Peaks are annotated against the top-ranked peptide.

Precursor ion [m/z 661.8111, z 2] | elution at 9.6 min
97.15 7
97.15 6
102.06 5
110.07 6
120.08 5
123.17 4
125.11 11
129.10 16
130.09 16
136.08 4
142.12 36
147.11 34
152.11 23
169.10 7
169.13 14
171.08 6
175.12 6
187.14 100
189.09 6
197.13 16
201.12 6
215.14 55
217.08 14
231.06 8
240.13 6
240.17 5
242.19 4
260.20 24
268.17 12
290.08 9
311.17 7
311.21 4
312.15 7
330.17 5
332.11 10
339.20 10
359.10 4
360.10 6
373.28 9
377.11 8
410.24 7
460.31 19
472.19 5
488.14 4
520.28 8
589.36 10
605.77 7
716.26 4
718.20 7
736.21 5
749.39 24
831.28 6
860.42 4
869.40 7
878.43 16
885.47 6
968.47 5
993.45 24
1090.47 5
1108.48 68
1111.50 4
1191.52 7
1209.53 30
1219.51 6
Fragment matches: y1 = 147.11, y2 = 260.20, y3 = 373.28, y4 = 460.31, y5 = 589.36, y6 = 749.39, y7 = 878.43, y8 = 993.45, y9 = 1108.48, y10 = 1209.53, b2 = 215.14, b3 = 330.17, y1-H2O = 129.10, y1-NH3 = 130.09, y2-H2O = 242.19, y7-H2O = 860.42, y9-H2O = 1090.47, y10-H2O = 1191.52, b2-H2O = 197.13, b3-H2O = 312.15, b6-H2O = 716.26, a2 = 187.14, int(TD-CO) = 189.09, int(SI) = 201.12, int(TD) = 217.08, int(DD) = 231.06, int(EC[Carbamidomethyl]) = 290.08, int(TDD) = 332.11, int(C[Carbamidomethyl]ES-H2O) = 359.10, int(DDE) = 360.10, int(C[Carbamidomethyl]ES) = 377.11, imm. E = 102.06
Peptide matches:
#1 LTDDEC[Carbamidomethyl]ESILK 0.99
PTMs: carbamidomethylation on C6; Molecular formula: C54H91N13O23S; Mass error: +0.4 ppm; Matched intensity: 69%; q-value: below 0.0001; Residues the ladder does not order: none

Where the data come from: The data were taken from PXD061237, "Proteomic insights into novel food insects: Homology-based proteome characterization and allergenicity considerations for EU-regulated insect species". Sample details: material: dried whole insect powder. Enzyme: trypsin. The data come from Q Exactive HF.